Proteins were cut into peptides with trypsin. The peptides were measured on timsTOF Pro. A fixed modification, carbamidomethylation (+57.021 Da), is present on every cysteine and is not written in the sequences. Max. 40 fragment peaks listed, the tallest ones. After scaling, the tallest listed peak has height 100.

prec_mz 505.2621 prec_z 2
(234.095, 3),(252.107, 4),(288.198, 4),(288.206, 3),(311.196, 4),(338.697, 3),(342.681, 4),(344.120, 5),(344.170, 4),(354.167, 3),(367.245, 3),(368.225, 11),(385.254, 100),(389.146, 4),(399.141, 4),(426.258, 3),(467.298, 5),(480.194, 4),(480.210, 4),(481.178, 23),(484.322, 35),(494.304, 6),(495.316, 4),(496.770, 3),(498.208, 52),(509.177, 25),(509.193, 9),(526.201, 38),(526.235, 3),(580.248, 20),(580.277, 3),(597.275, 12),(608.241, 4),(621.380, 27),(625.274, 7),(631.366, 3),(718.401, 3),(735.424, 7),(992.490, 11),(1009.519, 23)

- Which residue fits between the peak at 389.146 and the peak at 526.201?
  Measured gap 137.055 versus residue mass 137.059: a match to histidine (H).

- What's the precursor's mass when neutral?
  Neutral mass: 1008.510 Da; formula: (m/z − 1.00728) × 2.

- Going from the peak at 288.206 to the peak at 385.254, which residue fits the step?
  The gap amounts to 97.048; the matching residue is proline (P) at residue mass 97.053.

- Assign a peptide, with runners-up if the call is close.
  (-17.03)-QYNHVPLR, 99%

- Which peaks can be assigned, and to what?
  NH internal = 252.107, y2 = 288.206, y5^2 = 311.196, y3-H2O = 367.245, y3-NH3 = 368.225, y3 = 385.254, b3 = 389.146, y4-NH3 = 467.298, y4 = 484.322, a4 = 498.208, b4-NH3 = 509.177, b4 = 526.201, a5 = 597.275, b5-NH3 = 608.241, y5 = 621.380, b5 = 625.274, y6-NH3 = 718.401, y6 = 735.424, prec = 1009.519

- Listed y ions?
  y2, y3, y4, y5 and y6.

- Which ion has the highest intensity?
  m/z 385.254 is labelled y3, which refers to the last 3 residues (PLR), charge 1+.

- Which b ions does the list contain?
  b3, b4 and b5.

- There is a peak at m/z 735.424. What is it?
  m/z 735.424 is due to y6, that is, the last 6 residues (NHVPLR), charge 1+.